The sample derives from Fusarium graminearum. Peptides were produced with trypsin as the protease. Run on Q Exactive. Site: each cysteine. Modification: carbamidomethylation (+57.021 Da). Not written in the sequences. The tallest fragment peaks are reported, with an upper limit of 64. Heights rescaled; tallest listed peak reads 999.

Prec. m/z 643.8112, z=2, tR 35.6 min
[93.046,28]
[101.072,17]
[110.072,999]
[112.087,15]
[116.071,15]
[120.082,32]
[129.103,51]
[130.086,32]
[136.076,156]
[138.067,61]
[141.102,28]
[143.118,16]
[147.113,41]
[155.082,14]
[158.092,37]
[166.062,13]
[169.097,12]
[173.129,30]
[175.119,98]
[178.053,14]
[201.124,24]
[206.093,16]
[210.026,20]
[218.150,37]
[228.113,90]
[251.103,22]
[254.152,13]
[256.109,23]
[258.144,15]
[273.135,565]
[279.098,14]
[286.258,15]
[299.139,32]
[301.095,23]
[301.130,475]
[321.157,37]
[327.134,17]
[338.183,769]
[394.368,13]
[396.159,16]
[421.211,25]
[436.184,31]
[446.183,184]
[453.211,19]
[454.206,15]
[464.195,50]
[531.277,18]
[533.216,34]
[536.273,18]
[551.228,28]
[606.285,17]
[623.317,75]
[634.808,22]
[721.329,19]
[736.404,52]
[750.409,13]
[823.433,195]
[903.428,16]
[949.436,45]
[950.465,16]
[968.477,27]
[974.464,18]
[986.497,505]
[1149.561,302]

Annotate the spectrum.
| m/z | ion |
|---|---|
| 175.119 | y1 |
| 338.183 | y2 |
| 453.211 | y3 |
| 623.317 | y5 |
| 736.404 | y6 |
| 823.433 | y7 |
| 986.497 | y8 |
| 1149.561 | y9 |
| 301.130 | b2 |
| 464.195 | b3 |
| 551.228 | b4 |
| 721.329 | b6 |
| 949.436 | b8 |
| 158.092 | y1-NH3 |
| 321.157 | y2-NH3 |
| 436.184 | y3-NH3 |
| 606.285 | y5-NH3 |
| 968.477 | y8-H2O |
| 446.183 | b3-H2O |
| 533.216 | b4-H2O |
| 273.135 | a2 |
| 634.808 | prec-H2O++ |
| 173.129 | int SI-CO |
| 201.124 | int SI |
| 251.103 | int YS |
| 258.144 | int SIG |
| 279.098 | int DY |
| 299.139 | int YY-CO |
| 327.134 | int YY |
| 421.211 | int YSIG |
| 110.072 | imm. H |
| 112.087 | imm. R-NH3 |
| 136.076 | imm. Y |

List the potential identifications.
#1 HYYSIGIDYR | 99%

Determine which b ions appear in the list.
b2, b3, b4, b6 and b8.